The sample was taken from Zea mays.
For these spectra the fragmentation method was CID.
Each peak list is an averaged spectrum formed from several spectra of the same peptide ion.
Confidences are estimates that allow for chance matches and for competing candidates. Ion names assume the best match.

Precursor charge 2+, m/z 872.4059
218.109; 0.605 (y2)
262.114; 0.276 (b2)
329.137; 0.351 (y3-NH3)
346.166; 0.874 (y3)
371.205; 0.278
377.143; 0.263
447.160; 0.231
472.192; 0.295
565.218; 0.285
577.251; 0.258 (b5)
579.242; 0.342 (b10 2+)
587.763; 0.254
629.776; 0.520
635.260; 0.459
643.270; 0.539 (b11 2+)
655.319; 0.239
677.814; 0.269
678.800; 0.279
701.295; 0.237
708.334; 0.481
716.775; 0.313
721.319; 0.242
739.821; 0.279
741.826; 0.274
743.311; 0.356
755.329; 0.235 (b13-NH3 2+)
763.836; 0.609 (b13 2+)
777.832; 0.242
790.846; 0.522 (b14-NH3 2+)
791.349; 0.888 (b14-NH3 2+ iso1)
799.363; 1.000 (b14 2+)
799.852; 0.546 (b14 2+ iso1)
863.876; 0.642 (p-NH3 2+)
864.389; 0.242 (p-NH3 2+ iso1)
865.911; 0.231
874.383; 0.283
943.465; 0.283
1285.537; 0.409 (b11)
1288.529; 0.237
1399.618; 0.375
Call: FNDLSTNHNNQLQAQ
ID confidence: 0.99
Also possible: none in contention
Elemental formula: C72H110N24O27 | Monoisotopic mass: 1742.7972 Da | Intensity explained: 54% | Backbone bonds with an ion: 7 of 14